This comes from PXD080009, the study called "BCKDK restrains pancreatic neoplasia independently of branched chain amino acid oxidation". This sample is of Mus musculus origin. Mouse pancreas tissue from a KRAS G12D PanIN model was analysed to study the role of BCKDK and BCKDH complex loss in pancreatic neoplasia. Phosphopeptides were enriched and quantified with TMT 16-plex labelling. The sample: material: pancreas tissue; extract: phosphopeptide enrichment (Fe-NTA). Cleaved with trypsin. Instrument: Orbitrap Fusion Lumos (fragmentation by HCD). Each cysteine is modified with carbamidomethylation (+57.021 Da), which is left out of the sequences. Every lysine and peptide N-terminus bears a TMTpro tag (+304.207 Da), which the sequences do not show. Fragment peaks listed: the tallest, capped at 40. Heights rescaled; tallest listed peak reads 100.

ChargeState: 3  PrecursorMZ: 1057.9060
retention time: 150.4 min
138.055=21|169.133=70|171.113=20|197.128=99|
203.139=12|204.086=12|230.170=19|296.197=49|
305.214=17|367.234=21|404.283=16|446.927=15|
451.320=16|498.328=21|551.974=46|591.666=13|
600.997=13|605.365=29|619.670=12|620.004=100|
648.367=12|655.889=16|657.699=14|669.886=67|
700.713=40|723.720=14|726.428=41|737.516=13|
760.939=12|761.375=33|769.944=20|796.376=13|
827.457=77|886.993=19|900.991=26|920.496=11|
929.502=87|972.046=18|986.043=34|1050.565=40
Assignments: 203.139 [y2] | 296.197 [internal VPV] | 305.214 [tag ion] | 367.234 [internal PVVA] | 498.328 [y5] | 605.365 [b5^2] | 669.886 [b6^2] | 737.516 [b1] | 760.939 [b8-18^2] | 769.944 [b8^2] | 827.457 [b9^2] | 900.991 [b10^2] | 920.496 [b11-18^2] | 929.502 [b11^2] | 986.043 [b12^2] | 1050.565 [b13^2]
Potential peptides: {"KTFSHELSDFGLESTTGEVPVVAI": 0.98}
Elemental formula: C131[13C]14H229N29[15N]4O45
Intensity explained: 44%
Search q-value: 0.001
Protein: Protein disulfide-isomerase A3 (Pdia3, P27773)
Location: 305-328
Peptide ends: one end was not made by the enzyme
Order taken from the database: T2-H5, L7-S8, S14-V19, P20-V22, A23-I24